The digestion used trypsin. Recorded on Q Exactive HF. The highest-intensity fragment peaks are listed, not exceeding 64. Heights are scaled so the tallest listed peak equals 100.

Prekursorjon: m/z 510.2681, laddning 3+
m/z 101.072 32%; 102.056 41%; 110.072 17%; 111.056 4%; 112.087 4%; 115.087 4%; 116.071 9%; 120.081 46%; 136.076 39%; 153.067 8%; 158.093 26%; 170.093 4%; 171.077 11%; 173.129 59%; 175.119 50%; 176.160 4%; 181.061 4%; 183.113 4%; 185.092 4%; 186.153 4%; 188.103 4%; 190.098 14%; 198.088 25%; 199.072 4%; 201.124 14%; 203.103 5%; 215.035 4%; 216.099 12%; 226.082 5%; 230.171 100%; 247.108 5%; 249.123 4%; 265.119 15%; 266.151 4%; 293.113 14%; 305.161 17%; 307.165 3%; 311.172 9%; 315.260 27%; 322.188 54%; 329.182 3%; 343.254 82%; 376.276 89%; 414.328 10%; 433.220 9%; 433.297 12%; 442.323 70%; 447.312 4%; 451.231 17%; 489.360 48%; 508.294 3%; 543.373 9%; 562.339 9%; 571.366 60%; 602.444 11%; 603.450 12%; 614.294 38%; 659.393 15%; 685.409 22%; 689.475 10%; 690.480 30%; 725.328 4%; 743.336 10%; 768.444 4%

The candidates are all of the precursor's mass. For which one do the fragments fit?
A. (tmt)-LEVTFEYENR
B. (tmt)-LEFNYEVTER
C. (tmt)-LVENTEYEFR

Answer: C
Matches among the b and y ions: 3 for A, 2 for B and 9 for C.

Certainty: 99%
Fragment matches:
ion	m/z
immonium E	102.06
immonium R-NH3	112.09
immonium F	120.08
immonium Y	136.08
y1-NH3	158.09
y1	175.12
int(NT-CO)	188.10
int(NT-H2O)	198.09
int(NT)	216.10
tag ion	230.17
int(EY-CO)	265.12
int(EY)	293.11
y2-NH3	305.16
a1	315.26
y2	322.19
b1	343.25
a2	414.33
y3-H2O	433.22
b2	442.32
y3	451.23
a3	543.37
b3	571.37
y4	614.29
b4	685.41
y5-H2O	725.33
y5	743.34
b5-H2O	768.44